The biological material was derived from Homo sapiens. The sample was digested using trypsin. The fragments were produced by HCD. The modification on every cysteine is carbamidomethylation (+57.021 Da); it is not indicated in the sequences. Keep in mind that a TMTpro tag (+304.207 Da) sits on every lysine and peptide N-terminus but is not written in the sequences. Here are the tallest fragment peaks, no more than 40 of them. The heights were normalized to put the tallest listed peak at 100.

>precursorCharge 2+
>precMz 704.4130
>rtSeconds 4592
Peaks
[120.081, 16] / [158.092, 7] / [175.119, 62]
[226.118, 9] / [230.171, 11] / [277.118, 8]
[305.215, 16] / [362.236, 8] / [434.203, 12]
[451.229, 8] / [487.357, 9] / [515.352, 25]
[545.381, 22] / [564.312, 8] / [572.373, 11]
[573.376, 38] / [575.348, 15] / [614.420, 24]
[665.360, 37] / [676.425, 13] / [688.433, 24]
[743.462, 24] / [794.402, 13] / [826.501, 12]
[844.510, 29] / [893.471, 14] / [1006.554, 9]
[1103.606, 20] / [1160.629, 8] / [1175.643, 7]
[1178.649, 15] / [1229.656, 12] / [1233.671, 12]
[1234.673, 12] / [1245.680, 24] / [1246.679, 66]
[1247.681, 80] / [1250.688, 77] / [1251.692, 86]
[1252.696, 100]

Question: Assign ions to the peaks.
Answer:
m/z 175.119: y1
m/z 451.229: y3
m/z 564.312: y4
m/z 665.360: y5
m/z 794.402: y6
m/z 893.471: y7
m/z 1006.554: y8
m/z 515.352: b2
m/z 614.420: b3
m/z 743.462: b4
m/z 844.510: b5
m/z 158.092: y1-NH3
m/z 434.203: y3-NH3
m/z 826.501: b5-H2O
m/z 487.357: a2
m/z 120.081: imm(F)
m/z 305.215: tag ion

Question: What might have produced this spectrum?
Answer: PLVETIFER (0.99)

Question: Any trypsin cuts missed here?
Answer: Missed cleavages: none.

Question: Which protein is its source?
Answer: Kinesin-like protein KIF2A (KIF2A, O00139), residues 296 to 304.

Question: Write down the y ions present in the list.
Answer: y1, y3, y4, y5, y6, y7 and y8.

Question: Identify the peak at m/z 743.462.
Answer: The ion b4 gives the peak at m/z 743.462; it corresponds to the first 4 residues (PLVE), charge 1+.